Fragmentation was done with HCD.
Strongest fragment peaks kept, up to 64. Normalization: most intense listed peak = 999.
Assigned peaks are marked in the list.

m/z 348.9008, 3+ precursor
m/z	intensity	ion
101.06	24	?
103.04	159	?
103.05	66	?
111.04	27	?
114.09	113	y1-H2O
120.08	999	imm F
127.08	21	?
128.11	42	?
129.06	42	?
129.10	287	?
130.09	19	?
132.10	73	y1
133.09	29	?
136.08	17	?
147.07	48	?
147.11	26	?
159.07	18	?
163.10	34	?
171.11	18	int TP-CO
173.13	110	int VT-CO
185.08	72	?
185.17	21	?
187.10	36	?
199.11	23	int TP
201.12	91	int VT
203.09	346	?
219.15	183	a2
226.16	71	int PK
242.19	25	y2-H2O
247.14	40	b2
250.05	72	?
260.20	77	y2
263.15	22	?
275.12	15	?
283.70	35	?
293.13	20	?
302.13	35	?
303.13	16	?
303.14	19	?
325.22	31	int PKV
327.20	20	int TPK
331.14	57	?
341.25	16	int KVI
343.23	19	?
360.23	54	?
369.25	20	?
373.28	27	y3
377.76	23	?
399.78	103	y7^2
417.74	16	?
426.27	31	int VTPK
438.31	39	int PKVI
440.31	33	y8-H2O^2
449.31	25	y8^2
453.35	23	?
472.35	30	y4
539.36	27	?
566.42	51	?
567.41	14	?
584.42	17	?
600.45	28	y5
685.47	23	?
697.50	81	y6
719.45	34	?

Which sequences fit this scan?
FVTPKVIKL (0.99)

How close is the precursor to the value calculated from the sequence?
Since the calculated m/z is 348.8987, the error works out to +6.0 ppm.

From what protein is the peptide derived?
Endoribonuclease Dicer (DICER1, Q9UPY3), residues 372 to 380.

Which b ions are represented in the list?
b2.

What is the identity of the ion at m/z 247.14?
The peak at m/z 247.14 is b2: the first 2 residues (FV), charge 1+.